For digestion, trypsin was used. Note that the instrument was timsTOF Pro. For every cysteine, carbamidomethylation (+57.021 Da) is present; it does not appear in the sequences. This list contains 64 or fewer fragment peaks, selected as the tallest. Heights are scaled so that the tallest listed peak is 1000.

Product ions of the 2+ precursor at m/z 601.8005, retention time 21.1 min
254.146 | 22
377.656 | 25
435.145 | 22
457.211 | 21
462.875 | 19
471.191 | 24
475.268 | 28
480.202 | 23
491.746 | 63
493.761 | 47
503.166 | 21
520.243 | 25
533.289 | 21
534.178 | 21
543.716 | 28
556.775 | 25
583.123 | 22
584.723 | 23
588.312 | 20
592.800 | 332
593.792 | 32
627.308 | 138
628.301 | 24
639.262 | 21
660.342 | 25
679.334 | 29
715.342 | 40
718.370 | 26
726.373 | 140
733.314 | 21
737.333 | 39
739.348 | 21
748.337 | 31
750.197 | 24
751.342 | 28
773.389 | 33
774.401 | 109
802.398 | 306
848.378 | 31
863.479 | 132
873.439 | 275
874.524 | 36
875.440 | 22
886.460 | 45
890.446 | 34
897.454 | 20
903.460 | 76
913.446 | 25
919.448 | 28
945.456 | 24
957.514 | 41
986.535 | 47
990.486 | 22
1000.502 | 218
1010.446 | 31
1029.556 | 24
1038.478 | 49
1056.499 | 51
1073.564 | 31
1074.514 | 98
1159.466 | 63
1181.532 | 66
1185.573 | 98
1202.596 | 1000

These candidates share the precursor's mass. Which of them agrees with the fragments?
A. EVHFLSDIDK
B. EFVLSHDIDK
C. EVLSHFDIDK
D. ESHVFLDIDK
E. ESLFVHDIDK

E, namely ESLFVHDIDK. Tally of matched b and y ions: 2 for A, 3 for B, 2 for C, 4 for D and 7 for E.

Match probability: 0.99
Assigned peaks: prec = 1202.60; prec-H2O²⁺ = 592.80; y7 = 873.44; y6 = 726.37; y5 = 627.31; b9 = 1056.50; b9-H2O = 1038.48; y8²⁺ = 493.76; y8 = 986.54; y9 = 1073.56